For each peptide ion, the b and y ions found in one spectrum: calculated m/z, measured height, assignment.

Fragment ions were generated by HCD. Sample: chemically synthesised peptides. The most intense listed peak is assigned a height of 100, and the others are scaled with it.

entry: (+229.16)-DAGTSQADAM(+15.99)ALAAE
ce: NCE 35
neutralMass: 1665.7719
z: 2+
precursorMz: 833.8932
mz: [148.060,219.098,345.197,403.219,416.234,473.256,474.256,574.303,661.335,789.394,860.431,975.458,1046.495,1193.531,1194.531,1264.568]
intensity: [33,22,19,8,17,19,6,94,56,83,64,100,83,17,6,19]
ion: ["y1","y2","b1","y4","b2","b3","y5","b4","b5","b6","b7","b8","b9","b10","y12","b11"]

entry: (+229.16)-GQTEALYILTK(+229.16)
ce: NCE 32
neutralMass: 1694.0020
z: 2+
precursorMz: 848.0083
mz: [287.192,376.276,415.250,477.323,516.298,590.407,645.341,703.492,716.378,829.462,866.555,979.639,992.525,1050.676,1105.609,1179.719,1218.693,1280.766,1319.741,1408.825]
intensity: [20,66,36,72,21,76,61,46,73,100,58,27,97,31,74,14,37,19,17,5]
ion: ["b1","y1","b2","y2","b3","y3","b4","y4","b5","b6","y5","y6","b7","y7","b8","y8","b9","y9","b10","y10"]

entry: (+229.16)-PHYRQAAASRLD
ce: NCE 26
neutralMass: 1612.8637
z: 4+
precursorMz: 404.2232
mz: [134.045,232.645,247.129,281.153,304.506,328.186,351.865,375.544,392.227,403.230,456.256,456.588,464.282,490.262,491.775,494.270,527.293,561.299,562.812,575.802,632.336,644.331,703.373]
intensity: [6,18,2,5,25,81,45,7,24,8,23,10,9,72,88,12,49,100,10,71,19,5,3]
ion: ["y1","b2++","y2","y5++","b5+++","b6+++","b7+++","b8+++","b4++","y3","b5++","b10+++","b2","y4","b6++","y9++","b7++","y5","b8++","y10++","y6","y11++","y7"]

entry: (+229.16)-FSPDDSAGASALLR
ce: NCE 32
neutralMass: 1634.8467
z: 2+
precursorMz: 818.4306
mz: [175.119,288.203,377.239,401.287,464.271,472.324,559.356,586.799,676.350,687.415,758.452,791.377,845.484,878.409,949.446,960.511,1006.468,1075.538,1077.505,1164.537,1172.591,1235.574,1259.623,1348.658,1461.742]
intensity: [60,6,75,4,74,5,5,3,42,10,8,73,100,8,9,45,7,6,7,6,49,12,39,10,11]
ion: ["y1","y2","b1","y3","b2","y4","y5","y12++","b4","y7","y8","b5","y9","b6","b7","y10","b8","y11","b9","b10","y12","b11","y13","b12","b13"]

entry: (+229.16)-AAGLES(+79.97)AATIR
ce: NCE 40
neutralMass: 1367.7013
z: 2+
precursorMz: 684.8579
mz: [175.119,288.203,301.207,372.244,389.251,429.266,460.288,531.325,542.350,671.393]
intensity: [100,16,52,27,10,32,9,17,36,17]
ion: ["y1","y2","b1","b2","y3","b3","y4","y5","b4","b5"]

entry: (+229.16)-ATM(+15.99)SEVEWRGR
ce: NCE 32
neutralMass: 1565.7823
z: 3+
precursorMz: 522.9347
mz: [175.119,232.140,287.664,301.207,352.185,388.242,401.720,466.241,509.757,549.290,574.321,636.322,668.332,696.843,703.363,765.365,802.432,864.433,993.476]
intensity: [17,12,100,8,4,2,72,12,8,16,13,19,8,9,11,29,6,5,15]
ion: ["y1","y2","y4++","b1","y5++","y3","y6++","y7++","y8++","b3","y4","b4","b9++","b10++","y5","b5","y6","b6","b7"]

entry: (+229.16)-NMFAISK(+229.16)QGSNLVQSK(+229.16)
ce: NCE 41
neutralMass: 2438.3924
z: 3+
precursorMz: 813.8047
mz: [344.213,376.276,463.308,475.254,591.366,622.322,625.870,689.899,690.435,693.359,718.410,761.926,773.969,803.519,806.443,817.486,818.948,874.028,875.490,893.475,909.546,917.562,925.024,983.080,989.053,1004.594,1032.569,1048.601,1061.615,1189.674,1378.792,1435.813,1633.964,1636.888]
intensity: [100,58,66,71,70,79,15,14,43,92,10,15,6,14,46,12,66,8,29,19,7,12,10,5,5,8,3,5,23,11,3,2,2,3]
ion: ["b1","y1","y2","b2","y3","b3","b7++","b8++","y4","b4","b9++","b10++","y10++","y5","b5","y11++","b11++","y12++","b12++","b6","y13++","y6","b13++","y14++","b14++","y7","b15++","y15++","y8","y9","b8","b9","y11","b11"]

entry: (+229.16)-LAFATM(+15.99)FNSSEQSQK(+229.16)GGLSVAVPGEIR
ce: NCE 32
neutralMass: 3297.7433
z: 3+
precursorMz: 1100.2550
mz: [175.119,288.203,343.254,414.291,561.360,571.320,632.397,670.388,733.445,741.425,756.459,820.488,840.494,864.004,880.480,927.526,928.034,992.555,1027.548,1036.071,1079.587,1097.631,1136.608,1154.653,1210.143,1283.660,1315.188,1334.184,1364.723,1369.703,1478.755]
intensity: [7,12,10,10,7,24,6,3,4,4,2,2,1,4,1,3,4,1,2,3,100,2,2,5,2,4,2,1,4,1,1]
ion: ["y1","y2","b1","b2","b3","y5","b4","y6","b5","y7","y13++","y14++","y8","y15++","b6","y9","y16++","y17++","b7","y18++","y19++","y11","y20++","y12","y21++","y22++","b21++","y23++","b22++","y24++","y26++"]